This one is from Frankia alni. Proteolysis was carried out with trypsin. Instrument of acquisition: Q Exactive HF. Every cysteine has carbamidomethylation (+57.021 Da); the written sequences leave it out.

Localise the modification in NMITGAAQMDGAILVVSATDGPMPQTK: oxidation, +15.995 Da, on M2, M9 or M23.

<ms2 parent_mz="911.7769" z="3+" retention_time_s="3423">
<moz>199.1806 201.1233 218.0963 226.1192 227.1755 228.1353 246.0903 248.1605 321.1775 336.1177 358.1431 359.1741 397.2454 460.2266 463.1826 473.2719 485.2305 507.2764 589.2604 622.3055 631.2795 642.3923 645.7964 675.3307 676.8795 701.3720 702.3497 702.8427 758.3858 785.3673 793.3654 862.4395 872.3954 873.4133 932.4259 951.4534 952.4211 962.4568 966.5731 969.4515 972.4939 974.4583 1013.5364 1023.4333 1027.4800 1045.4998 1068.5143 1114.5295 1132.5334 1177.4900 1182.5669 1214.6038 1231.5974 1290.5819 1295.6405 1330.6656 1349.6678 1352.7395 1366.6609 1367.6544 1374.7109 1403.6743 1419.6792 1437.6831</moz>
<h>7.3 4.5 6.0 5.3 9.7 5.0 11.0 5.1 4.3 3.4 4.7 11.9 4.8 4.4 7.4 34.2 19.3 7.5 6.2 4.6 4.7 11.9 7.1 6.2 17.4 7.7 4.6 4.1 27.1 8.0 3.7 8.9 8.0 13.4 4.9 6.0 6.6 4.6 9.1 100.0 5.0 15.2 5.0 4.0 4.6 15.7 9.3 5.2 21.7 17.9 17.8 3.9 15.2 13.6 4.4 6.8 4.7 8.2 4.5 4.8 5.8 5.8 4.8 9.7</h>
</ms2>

M9, not M2, is consistent with b2 at 246.0903, b3 at 359.1741 and b4 at 460.2266. Judged by y7 at 758.3858, y11 at 1132.5334 and b12 at 1177.4900, the fit is to M9 and not to M23. The modification is assigned to M9: NMITGAAQM[Oxidation]DGAILVVSATDGPMPQTK.

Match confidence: 98%
Matched peaks: a2 at 218.0963 | y4-H2O^2 at 228.1353 | b2 at 246.0903 | y2 at 248.1605 | b3 at 359.1741 | b4 at 460.2266 | y4 at 473.2719 | y6 at 701.3720 | y7 at 758.3858 | y8 at 873.4133 | y9 at 974.4583 | y10-H2O at 1027.4800 | y10 at 1045.4998 | y11-H2O at 1114.5295 | y11 at 1132.5334 | b12 at 1177.4900 | y12 at 1231.5974 | b13 at 1290.5819 | y13 at 1330.6656 | b14 at 1403.6743